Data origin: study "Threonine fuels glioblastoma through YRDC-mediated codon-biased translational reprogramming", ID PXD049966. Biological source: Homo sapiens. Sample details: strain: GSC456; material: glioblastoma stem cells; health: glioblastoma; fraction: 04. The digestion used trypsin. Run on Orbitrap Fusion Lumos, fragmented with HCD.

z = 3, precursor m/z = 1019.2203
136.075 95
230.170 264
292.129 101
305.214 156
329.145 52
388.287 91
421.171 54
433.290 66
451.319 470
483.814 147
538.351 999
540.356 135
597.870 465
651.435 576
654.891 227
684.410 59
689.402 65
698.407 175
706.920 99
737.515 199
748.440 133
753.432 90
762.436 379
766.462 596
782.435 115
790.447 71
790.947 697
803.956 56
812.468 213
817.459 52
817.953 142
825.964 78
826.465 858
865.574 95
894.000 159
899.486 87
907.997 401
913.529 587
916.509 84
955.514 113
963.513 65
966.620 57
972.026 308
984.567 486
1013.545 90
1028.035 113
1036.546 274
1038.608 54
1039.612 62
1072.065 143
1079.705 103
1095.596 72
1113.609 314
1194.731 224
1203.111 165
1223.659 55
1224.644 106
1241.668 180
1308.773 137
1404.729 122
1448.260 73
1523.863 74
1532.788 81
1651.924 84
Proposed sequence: [TMTpro]-K[TMTpro]QTIDNSQGAYQEAFDISK[TMTpro], 99%
PTMs: a TMTpro tag on the N-terminus, a TMTpro tag on K1 and a TMTpro tag on K19; Calculated mass: 3054.6444 Da; Error: -1.7 ppm; Share of listed intensity explained: 88%; Backbone bonds with an ion: 18 of 18; Organism: Homo sapiens; Precursor neutral mass: 3054.639 Da; Order not shown by the fragments: none
Interpreted peaks: 136.08 -> Imm-Y, 292.13 -> internal YQ, 305.21 -> cleaved tag, 329.15 -> internal QEA, 421.17 -> internal YQE, 433.29 -> b2^2, 451.32 -> y1, 483.81 -> b3^2, 538.35 -> y2, 540.36 -> b4^2, 597.87 -> b5^2, 651.44 -> y3, 654.89 -> b6^2, 689.40 -> b7-H2O^2, 698.41 -> b7^2, 737.52 -> b1, 753.43 -> b8-H2O^2, 762.44 -> b8^2, 766.46 -> y4, 782.44 -> b9-NH3^2, 790.95 -> b9^2, 817.46 -> b10-H2O^2, 817.95 -> b10-NH3^2, 826.47 -> b10^2, 865.57 -> b2, 899.49 -> b11-NH3^2, 908.00 -> b11^2, 913.53 -> y5, 963.51 -> b12-NH3^2, 966.62 -> b3, 972.03 -> b12^2, 984.57 -> y6, 1013.55 -> precursor-NH3^3, 1028.04 -> b13-NH3^2, 1036.55 -> b13^2, 1072.07 -> b14^2, 1079.71 -> b4, 1095.60 -> y7-H2O, 1113.61 -> y7, 1194.73 -> b5, 1203.11 -> b16^2, 1223.66 -> y8-H2O, 1224.64 -> y8-NH3, 1241.67 -> y8, 1308.77 -> b6, 1404.73 -> y9, 1523.86 -> b8, 1532.79 -> y11, 1651.92 -> b10